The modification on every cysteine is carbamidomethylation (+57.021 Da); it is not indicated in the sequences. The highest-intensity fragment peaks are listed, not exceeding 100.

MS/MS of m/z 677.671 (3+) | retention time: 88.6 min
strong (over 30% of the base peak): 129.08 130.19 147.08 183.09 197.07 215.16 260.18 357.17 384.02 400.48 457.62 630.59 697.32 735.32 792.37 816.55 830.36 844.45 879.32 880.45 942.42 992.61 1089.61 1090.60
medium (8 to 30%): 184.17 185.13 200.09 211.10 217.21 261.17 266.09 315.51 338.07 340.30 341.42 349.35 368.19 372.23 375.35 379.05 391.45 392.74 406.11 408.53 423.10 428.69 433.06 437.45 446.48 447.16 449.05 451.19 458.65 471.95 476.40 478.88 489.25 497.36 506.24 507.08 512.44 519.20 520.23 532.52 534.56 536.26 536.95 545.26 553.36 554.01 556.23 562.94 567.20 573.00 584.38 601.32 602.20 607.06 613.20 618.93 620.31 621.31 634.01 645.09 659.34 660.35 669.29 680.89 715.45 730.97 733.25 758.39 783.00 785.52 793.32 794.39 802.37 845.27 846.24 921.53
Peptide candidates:
  RKTS[Phospho]ELFPLSGSESGDIK (likely)
  RKT[Phospho]SELFPLSGSESGDIK (unlikely)
Species: Saccharomyces cerevisiae | Observed mass: 2029.991 Da
Annotation, taking the likeliest candidate:
m/z 129.08: a1 or y1-H2O
m/z 147.08: y1
m/z 260.18: y2
m/z 349.35: b6-H3PO4(2+)
m/z 368.19: b3-H2O or y7(2+)
m/z 519.20: y5
m/z 545.26: y11(2+)
m/z 584.38: b5-H3PO4
m/z 618.93: y12(2+)
m/z 620.31: b10(2+)
m/z 645.09: precursor-H3PO4(3+)
m/z 697.32: b6-H3PO4
m/z 735.32: y7
m/z 792.37: y8
m/z 793.32: y8 isotope
m/z 844.45: b7-H3PO4
m/z 845.27: b7-H3PO4 isotope
m/z 879.32: y9
m/z 880.45: y9 isotope
m/z 942.42: b7
m/z 992.61: y10
m/z 1089.61: y11

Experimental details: The sample under study is from Saccharomyces cerevisiae. The peptides come from proteins digested with trypsin. Spectra were acquired on Orbitrap Fusion Lumos. Low-resolution MS/MS; allow 0.5 m/z on fragment masses.